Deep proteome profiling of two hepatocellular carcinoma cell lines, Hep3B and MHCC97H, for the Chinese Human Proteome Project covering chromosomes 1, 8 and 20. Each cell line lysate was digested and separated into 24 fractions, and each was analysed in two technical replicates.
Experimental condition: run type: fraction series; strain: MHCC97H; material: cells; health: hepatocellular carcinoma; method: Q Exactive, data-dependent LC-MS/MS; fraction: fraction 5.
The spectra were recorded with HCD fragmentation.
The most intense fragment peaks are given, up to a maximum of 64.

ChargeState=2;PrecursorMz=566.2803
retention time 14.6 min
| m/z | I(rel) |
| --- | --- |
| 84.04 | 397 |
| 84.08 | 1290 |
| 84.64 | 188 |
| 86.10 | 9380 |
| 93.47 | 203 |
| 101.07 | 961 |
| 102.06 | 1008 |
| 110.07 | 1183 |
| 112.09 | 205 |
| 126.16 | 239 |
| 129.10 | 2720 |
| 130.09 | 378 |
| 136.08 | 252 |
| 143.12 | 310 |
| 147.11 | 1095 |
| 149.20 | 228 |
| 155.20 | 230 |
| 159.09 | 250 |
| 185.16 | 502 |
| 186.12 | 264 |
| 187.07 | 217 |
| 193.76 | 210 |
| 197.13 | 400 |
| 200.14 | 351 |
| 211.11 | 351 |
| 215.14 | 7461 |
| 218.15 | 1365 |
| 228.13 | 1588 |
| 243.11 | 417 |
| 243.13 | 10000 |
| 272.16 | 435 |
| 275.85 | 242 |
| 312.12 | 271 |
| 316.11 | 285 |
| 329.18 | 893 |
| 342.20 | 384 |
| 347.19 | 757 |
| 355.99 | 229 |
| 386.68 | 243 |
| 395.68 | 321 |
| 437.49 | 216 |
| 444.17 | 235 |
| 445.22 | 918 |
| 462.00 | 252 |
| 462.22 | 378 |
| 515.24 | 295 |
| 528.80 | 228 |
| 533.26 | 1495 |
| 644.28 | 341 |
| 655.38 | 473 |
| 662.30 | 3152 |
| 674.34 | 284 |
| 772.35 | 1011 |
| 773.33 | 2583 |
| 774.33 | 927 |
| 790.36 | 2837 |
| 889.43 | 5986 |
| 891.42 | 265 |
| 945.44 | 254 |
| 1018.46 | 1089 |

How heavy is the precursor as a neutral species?
Mass (neutral) 1130.546 Da, computed as (m/z − 1.00728) × 2.

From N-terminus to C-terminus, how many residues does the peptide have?
Number of residues: 10.

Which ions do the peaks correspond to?
84.04  imm E-H2O
84.08  imm K-NH3
86.10  imm L/I
101.07  imm Q
102.06  imm E
129.10  y_1-H2O
130.09  y_1-NH3
147.11  y_1
187.07  int. AD
200.14  y_2-H2O
215.14  a_2
218.15  y_2
228.13  int. VQ
243.13  b_2
316.11  int. EAD
329.18  y_3-H2O
342.20  b_3
347.19  y_3
386.68  y_7-H2O++
395.68  y_7++
444.17  int. QEAD
445.22  y_8++
462.22  y_4
515.24  y_5-H2O
533.26  y_5
662.30  y_6
772.35  y_7-H2O
773.33  y_7-NH3
790.36  y_7
889.43  y_8
1018.46  y_9

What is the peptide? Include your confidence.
{"LEVQEADEAK": 0.99}

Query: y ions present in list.
y1, y2, y3, y4, y5, y6, y7, y8 and y9.

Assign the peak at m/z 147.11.
The ion y_1 gives the peak at m/z 147.11; it corresponds to the last residue (K), charge 1+.

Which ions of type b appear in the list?
b2 and b3.

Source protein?
Valine--tRNA ligase (VARS1, P26640), residues 1233 to 1242.